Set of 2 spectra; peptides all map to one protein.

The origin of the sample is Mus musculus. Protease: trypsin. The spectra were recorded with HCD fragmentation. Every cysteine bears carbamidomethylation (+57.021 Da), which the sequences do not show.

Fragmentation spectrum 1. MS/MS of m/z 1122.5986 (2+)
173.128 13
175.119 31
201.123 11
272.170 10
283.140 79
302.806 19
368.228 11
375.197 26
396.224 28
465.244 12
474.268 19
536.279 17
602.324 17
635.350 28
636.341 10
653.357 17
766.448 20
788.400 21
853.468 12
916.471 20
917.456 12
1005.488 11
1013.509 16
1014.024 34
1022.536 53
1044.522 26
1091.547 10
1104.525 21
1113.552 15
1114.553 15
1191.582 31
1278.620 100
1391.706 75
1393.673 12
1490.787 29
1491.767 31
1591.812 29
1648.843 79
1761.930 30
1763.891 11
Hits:
1. SLPGQLGTVISFQQWQVAER (highly likely)
Explained peaks: a2+ = 173.128 | y1+ = 175.119 | b2+ = 201.123 | internal PGQ = 283.140 | y3+ = 375.197 | internal LPGQ = 396.224 | b5-H2O+ = 465.244 | y4+ = 474.268 | y5+ = 602.324 | b7-H2O+ = 635.350 | b7-NH3+ = 636.341 | b7+ = 653.357 | y6+ = 788.400 | b9+ = 853.468 | y7+ = 916.471 | y18-NH3++ = 1014.024 | y18++ = 1022.536 | y8+ = 1044.522 | y9+ = 1191.582 | y10+ = 1278.620 | y11+ = 1391.706 | y12+ = 1490.787 | y13+ = 1591.812 | y14+ = 1648.843 | y15+ = 1761.930

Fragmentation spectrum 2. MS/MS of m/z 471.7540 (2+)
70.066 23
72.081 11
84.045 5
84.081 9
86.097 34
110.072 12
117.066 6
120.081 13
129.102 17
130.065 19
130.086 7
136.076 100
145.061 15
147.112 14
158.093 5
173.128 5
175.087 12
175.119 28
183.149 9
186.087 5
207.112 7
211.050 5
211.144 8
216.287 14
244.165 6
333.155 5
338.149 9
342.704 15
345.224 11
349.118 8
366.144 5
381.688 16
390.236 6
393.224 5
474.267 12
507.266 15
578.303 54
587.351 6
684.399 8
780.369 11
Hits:
1. SGGGPLEGLR (almost certain)
Explained peaks: imm. P = 70.066 | imm. E-H2O = 84.045 | imm. L/I = 86.097 | a2+ = 117.066 | b2+ = 145.061 | y1-NH3+ = 158.093 | y1+ = 175.119 | b5-H2O+ = 338.149 | y6++ = 342.704 | y3+ = 345.224 | y4+ = 474.267 | y5+ = 587.351 | y6+ = 684.399

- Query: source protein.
  Protein mono-ADP-ribosyltransferase PARP10 (Parp10, Q8CIE4).

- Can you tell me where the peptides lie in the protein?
  SGGGPLEGLR (196-205), SLPGQLGTVISFQQWQVAER (206-225).

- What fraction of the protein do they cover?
  In residues: 30 of 960, or 3%.